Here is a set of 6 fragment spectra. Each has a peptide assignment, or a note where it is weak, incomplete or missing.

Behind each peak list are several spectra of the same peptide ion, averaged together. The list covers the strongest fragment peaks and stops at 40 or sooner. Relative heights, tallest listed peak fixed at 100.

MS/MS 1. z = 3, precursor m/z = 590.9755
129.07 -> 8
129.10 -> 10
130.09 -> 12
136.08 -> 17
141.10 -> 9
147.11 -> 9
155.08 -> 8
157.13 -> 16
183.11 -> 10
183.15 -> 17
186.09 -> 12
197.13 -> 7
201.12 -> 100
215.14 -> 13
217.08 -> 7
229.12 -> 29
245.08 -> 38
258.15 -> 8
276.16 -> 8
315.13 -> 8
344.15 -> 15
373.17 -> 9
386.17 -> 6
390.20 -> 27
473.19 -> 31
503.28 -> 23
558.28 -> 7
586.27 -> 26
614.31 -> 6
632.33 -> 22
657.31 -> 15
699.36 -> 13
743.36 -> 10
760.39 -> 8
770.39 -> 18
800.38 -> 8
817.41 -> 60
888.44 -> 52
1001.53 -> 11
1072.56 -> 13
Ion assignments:
ion	m/z
AG internal	129.07
y1-H2O	129.10
y1-NH3	130.09
y1	147.11
GQ internal	186.09
a2	201.12
DE-CO internal	217.08
b2	229.12
DE internal	245.08
y2-H2O	258.15
y2	276.16
GQE internal	315.13
b3	344.15
y3-NH3	373.17
AGQE internal	386.17
y3	390.20
b4	473.19
y4	503.28
a5	558.28
b5	586.27
y5-H2O	614.31
y5	632.33
b6	699.36
y6-NH3	743.36
y6	760.39
b7	770.39
y7-NH3	800.38
y7	817.41
y8	888.44
y9	1001.53
y10	1072.56
First choice: DLDEIIAIAGQELNEK
Confidence: near certain
Modifications: none
Chemical formula: C76H127N19O29
Calculated monoisotopic mass: 1769.9047 Da
Explained intensity: 84%

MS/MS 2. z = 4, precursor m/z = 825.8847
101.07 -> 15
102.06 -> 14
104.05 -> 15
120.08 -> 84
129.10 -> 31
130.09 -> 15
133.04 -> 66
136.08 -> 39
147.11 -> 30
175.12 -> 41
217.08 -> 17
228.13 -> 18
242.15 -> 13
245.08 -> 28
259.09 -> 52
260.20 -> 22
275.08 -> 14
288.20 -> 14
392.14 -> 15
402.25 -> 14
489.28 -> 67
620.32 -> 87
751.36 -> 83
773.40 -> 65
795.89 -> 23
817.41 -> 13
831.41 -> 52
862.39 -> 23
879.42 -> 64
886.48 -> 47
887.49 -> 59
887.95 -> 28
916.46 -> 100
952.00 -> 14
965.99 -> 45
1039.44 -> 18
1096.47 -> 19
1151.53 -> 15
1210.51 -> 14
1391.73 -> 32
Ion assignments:
ion	m/z
imm Q	101.07
imm E	102.06
imm M	104.05
imm F	120.08
imm C(cam)	133.04
y1	175.12
a2	217.08
NL internal	228.13
ALG internal	242.15
b2	245.08
C(+57.02)N internal	275.08
y2	288.20
b3	392.14
y3	402.25
y4	489.28
y5	620.32
y6	751.36
b13(2+)	795.89
b14(2+)	831.41
y7-NH3	862.39
y7	879.42
b15(2+)	887.95
b16(2+)	916.46
b17(2+)	965.99
y8	1039.44
y9	1096.47
b9	1151.53
y10	1210.51
First choice: DEFATFFHRPQTLALGVC(+57.02)NGC(+57.02)QMMSNLR
Confidence: near certain
Modifications: carbamidomethylation on C18 and carbamidomethylation on C21
Chemical formula: C141H218N42O42S4
Calculated monoisotopic mass: 3299.5097 Da
Explained intensity: 71%
Taxon: Escherichia coli

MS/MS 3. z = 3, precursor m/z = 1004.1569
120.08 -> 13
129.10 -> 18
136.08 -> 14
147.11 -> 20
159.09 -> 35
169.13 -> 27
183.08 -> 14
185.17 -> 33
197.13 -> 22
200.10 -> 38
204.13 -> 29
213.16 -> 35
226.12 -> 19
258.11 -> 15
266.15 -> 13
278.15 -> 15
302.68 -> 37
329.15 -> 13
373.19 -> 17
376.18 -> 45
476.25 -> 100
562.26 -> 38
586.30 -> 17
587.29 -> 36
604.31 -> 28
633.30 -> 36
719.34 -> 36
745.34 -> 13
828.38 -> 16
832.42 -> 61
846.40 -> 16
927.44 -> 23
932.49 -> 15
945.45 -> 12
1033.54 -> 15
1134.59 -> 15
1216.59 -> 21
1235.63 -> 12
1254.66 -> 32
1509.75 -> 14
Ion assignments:
ion	m/z
y1-H2O	129.10
y1	147.11
imm W	159.09
PV-CO internal	169.13
b2-NH3	183.08
VL-CO internal	185.17
PV internal	197.13
b2	200.10
VL internal	213.16
QP internal	226.12
QE internal	258.11
y2	278.15
b3	329.15
VWS internal	373.19
y4	476.25
y5-H2O	586.30
y5-NH3	587.29
y5	604.31
y6	719.34
b7	745.34
b8-H2O	828.38
y7	832.42
b9-H2O	927.44
b9	945.45
y14	1509.75
First choice: AQESDTLTVWSSPVSSTTTTVLDQPTMK
Confidence: very likely
Modifications: none
Chemical formula: C128H208N32O49S
Calculated monoisotopic mass: 3009.4489 Da
Explained intensity: 66%

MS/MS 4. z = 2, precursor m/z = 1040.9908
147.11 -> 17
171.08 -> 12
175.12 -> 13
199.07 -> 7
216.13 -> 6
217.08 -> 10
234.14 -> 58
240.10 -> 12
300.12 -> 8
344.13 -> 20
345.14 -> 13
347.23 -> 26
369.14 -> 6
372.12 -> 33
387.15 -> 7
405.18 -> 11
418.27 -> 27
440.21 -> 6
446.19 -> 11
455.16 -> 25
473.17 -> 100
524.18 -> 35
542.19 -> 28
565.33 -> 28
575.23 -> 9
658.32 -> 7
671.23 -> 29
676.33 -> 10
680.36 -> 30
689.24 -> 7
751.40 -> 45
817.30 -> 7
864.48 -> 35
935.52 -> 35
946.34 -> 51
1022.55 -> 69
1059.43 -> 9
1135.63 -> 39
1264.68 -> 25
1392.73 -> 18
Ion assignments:
ion	m/z
y1	147.11
SE-H2O internal	199.07
y2-H2O	216.13
SE internal	217.08
y2	234.14
a3	344.13
SEQ internal	345.14
y3	347.23
EQE-H2O internal	369.14
b3	372.12
EQE internal	387.15
ADFA internal	405.18
y4	418.27
TSEQ internal	446.19
b4-H2O	455.16
b4	473.17
b5-H2O	542.19
y5	565.33
b6-H2O	671.23
y6	680.36
b6	689.24
y7	751.40
b7	817.30
y8	864.48
y9	935.52
b8	946.34
y10	1022.55
b9	1059.43
y11	1135.63
y12	1264.68
y13	1392.73
First choice: C(+39.99)DITSEQELSALADFAISK
Confidence: near certain
Modifications: cyclised carbamidomethylation on C1
Calculated monoisotopic mass: 2079.9671 Da
Explained intensity: 88%
Taxon: Escherichia coli

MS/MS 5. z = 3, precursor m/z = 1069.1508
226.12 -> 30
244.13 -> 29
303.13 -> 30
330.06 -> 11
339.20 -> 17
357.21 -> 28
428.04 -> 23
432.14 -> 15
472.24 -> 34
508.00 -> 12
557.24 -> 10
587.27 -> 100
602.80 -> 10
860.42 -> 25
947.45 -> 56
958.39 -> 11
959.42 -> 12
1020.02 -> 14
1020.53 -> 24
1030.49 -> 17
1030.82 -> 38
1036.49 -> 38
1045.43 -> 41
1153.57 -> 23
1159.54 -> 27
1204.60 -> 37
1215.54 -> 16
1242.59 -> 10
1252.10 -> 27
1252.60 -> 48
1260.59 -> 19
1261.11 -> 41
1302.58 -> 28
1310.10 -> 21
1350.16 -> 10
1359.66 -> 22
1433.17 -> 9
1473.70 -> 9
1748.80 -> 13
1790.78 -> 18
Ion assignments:
ion	m/z
b2-H2O	226.12
b2	244.13
SGSA internal	303.13
b3-H2O	339.20
b3	357.21
NDSD internal	432.14
b4	472.24
y4	557.24
b5	587.27
y13-H3PO4(2+)	602.80
y9-H3PO4	860.42
y10-H3PO4	947.45
y9	958.39
b9	959.42
y30(3+)	1030.82
p-H3PO4(3+)	1036.49
y10	1045.43
b11	1159.54
y13-H3PO4	1204.60
y12	1215.54
b12-H2O	1242.59
b12	1260.59
y26-H3PO4(2+)	1261.11
y13	1302.58
y26(2+)	1310.10
b13	1359.66
b14	1473.70
y18-H3PO4	1748.80
b17	1790.78
First choice: DKLDDPSSTSLTVNDSDISGISGSAADRSS(+79.97)K
Confidence: toss-up
Other candidates: DKLDDPSSTSLTVNDSDISGISGSAADRS(+79.97)SK (toss-up)

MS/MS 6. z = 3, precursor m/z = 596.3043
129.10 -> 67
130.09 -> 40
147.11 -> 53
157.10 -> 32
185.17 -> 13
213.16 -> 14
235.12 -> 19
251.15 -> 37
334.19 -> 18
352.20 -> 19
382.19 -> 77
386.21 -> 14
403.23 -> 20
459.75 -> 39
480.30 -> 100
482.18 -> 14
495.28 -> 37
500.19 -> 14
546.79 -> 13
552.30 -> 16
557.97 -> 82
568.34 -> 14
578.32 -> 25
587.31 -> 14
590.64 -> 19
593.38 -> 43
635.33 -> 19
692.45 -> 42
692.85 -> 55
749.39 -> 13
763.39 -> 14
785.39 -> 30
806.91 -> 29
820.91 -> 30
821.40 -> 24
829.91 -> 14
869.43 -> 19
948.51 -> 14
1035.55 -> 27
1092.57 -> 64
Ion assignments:
ion	m/z
y1-H2O	129.10
y1-NH3	130.09
y1	147.11
y4	403.23
y8(2+)	459.75
y14(3+)	557.97
p-NH3(3+)	590.64
b10(2+)	635.33
b11(2+)	692.85
b13(2+)	785.39
b14(2+)	820.91
b14(2+)+i	821.40
b7	869.43
First choice: DFRLHAEFRPDQGAK
Confidence: very likely
Modifications: none
Chemical formula: C79H119N25O23
Calculated monoisotopic mass: 1785.8911 Da
Explained intensity: 40%
Taxon: Escherichia coli

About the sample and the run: The sample was sourced from Escherichia coli. Fragmentation by HCD.